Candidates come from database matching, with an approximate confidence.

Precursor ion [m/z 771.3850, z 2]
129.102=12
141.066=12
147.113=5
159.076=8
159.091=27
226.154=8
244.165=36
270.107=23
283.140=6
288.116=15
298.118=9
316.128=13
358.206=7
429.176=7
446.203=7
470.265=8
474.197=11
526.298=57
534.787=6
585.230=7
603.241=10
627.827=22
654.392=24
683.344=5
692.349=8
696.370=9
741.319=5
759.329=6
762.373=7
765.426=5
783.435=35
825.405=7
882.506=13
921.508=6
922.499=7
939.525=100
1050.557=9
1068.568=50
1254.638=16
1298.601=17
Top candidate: GTEWEGVEKPANPK
Probability correct: 0.99
Mods: none
Elemental formula: C68H104N18O23
Theoretical neutral mass: 1540.7522 Da
Matched intensity: 97%
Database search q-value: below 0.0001
From protein: Tryptophan synthase beta chain-like PALP domain-containing protein (SMACR_03112, A0A8S8ZWL8)
Species: Sordaria macrospora
Residues the ladder does not order: G1-T2, P10-A11
Interpreted peaks: 147.11 [y1], 244.17 [y2], 358.21 [y3], 526.30 [y5], 654.39 [y6], 783.44 [y7], 882.51 [y8], 939.53 [y9], 470.27 [y9^2+], 1068.57 [y10], 534.79 [y10^2+], 1254.64 [y11], 627.83 [y11^2+], 692.35 [y12^2+], 159.08 [b2], 288.12 [b3], 474.20 [b4], 603.24 [b5], 759.33 [b7], 1298.60 [b12], 129.10 [y1-H2O], 226.15 [y2-H2O], 765.43 [y7-H2O], 921.51 [y9-H2O], 922.50 [y9-NH3], 1050.56 [y10-H2O], 683.34 [y12-H2O^2+], 141.07 [b2-H2O], 270.11 [b3-H2O], 585.23 [b5-H2O], 741.32 [b7-H2O], 446.20 [a4], 762.37 [p-H2O^2+], 283.14 [PAN internal], 298.12 [EW-H2O internal], 316.13 [EW internal], 159.09 [imm. W]

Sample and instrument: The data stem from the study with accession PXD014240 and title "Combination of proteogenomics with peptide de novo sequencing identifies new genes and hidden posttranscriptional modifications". Organism: Sordaria macrospora. Experimental condition: strain: R19027 (wild type); genotype: wild type; genome: PRJNA391581; material: mycelium; time: 7 days; medium: BMM liquid medium; method: trypsin digestion, pH 8. Cleaved with trypsin.